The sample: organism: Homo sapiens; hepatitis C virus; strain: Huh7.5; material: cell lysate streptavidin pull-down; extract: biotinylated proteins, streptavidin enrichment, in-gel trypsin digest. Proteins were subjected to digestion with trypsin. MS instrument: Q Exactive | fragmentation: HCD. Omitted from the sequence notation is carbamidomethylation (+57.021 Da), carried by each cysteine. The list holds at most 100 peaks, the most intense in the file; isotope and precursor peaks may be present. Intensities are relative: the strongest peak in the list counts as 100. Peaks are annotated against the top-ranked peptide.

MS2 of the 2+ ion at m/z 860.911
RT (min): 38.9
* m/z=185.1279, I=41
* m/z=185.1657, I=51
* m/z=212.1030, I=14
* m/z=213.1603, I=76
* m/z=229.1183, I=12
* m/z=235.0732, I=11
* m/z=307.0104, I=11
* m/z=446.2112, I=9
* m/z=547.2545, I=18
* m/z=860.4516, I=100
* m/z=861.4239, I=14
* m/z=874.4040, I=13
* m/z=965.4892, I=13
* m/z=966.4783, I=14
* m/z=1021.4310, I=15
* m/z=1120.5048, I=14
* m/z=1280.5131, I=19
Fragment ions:
| m/z | ion |
|---|---|
| 185.1279 | y1 +R(+10.01) |
| 446.2112 | y3 +CT |
| 547.2545 | y4 +T |
| 874.4040 | y7 +NNV |
| 1021.4310 | y8 +M(+15.99) |
| 1120.5048 | y9 +V |
| 213.1603 | b2 +LV |
| 185.1657 | a2 |
| 229.1183 | VE internal |
Peptide: LVVECVM(+15.99)NNVTCTR(+10.01) (99%)
PTMs: oxidation on M7 and a heavy SILAC label on R14
Formula: C62[13C]6H119N17[15N]4O24S3
Monoisotopic mass: 1719.7982 Da
Explained intensity: 56%
Cleavages seen: 7 of 13
Observed mass: 1719.807 Da
Order not shown by the fragments: L1-V2, V3-C5, N8-V10, C12-T13